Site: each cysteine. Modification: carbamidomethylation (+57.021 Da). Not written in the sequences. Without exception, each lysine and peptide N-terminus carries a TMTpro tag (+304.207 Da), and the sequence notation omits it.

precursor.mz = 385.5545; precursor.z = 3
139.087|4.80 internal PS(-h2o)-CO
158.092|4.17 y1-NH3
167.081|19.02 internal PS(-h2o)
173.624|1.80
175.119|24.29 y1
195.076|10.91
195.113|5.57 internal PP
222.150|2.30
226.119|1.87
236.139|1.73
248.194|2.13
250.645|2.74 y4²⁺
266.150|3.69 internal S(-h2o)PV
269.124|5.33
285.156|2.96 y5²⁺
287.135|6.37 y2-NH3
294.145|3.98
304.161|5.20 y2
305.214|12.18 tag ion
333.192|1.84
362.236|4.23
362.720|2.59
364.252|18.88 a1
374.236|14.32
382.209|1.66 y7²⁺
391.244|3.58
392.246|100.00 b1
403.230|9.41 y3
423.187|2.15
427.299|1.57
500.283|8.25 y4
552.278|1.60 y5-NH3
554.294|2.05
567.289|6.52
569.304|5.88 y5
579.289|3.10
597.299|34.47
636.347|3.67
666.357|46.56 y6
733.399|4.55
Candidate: SPPS(-h2o)PVER 0.90
Elemental formula: C45[13C]7H84N12[15N]2O15
Monoisotopic mass: 1153.6416 Da
Precursor mass error: +0.1 ppm
Cleavages seen: 7 of 7
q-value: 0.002
From protein: A-kinase anchor protein 12 (AKAP12, Q02952)
Position in protein: 1328-1335
Protein's organism: Homo sapiens
Neutral mass: 1153.642 Da
Order taken from the database: none

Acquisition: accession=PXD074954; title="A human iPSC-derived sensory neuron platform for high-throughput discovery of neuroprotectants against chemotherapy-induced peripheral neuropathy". The specimen is from Homo sapiens. Experimental condition: run type: fraction series; extract: Fe-NTA phosphopeptide enrichment; fraction: 19. Digested with trypsin. Which instrument and fragmentation? Orbitrap Ascend and HCD.